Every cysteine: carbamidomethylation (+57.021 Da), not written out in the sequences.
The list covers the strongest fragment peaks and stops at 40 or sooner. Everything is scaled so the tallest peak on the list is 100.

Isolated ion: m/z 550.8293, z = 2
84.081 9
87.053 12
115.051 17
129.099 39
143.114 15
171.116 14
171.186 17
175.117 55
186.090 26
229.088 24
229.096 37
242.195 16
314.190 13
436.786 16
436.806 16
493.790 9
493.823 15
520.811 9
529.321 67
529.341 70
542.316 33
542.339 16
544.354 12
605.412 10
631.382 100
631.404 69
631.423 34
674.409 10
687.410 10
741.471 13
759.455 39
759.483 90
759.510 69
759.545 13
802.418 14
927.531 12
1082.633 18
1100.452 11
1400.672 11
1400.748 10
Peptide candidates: {"(+43.01)-ANIKSQIKR": "80%"}
Measured neutral mass: 1099.644 Da
Peak labels: y1 at 175.117; y4 at 544.354; y5 at 631.382; y6 at 759.483; y7^2 at 436.786; b1 at 115.051; b2 at 229.096; y6-H2O at 741.471; p-NH3^2 at 542.316; imm(K-NH3) at 84.081

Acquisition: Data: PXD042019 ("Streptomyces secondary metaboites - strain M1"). Derived from Streptomyces globisporus. Recorded for this sample: strain: M1 (rhizosphere isolate); material: mycelium (intracellular proteins); time: 3 days; extract: tryptic/Lys-C peptides of TCA-precipitated protein. The proteins were cleaved with trypsin. The instrument used was TripleTOF 5600.